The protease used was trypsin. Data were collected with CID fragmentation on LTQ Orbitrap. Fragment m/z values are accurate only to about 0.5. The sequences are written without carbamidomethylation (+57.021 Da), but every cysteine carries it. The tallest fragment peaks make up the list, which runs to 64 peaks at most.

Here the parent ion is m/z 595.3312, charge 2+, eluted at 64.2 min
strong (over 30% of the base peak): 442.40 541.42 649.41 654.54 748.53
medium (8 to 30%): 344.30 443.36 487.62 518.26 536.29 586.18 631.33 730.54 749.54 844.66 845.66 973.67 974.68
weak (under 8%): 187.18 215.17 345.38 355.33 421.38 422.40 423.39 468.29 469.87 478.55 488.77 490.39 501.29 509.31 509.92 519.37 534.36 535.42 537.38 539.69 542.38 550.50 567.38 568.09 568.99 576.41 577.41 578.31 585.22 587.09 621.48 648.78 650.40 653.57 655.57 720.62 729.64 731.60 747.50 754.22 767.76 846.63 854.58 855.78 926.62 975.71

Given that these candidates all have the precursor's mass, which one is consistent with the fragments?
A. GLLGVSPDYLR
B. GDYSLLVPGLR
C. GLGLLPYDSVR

Selected: B, GDYSLLVPGLR. Matched b and y ion counts: 1 for A, 12 for B and 1 for C.

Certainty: 0.99
Peak assignments:
442.40 → y4
443.36 → y4 isotope
518.26 → b5-H2O
519.37 → b5-H2O isotope
536.29 → b5
537.38 → b5 isotope
541.42 → y5
542.38 → y5 isotope
631.33 → b6-H2O
649.41 → b6
650.40 → b6 isotope
654.54 → y6
655.57 → y6 isotope
730.54 → b7-H2O
731.60 → b7-H2O isotope
748.53 → b7
749.54 → b7 isotope
767.76 → y7
854.58 → y8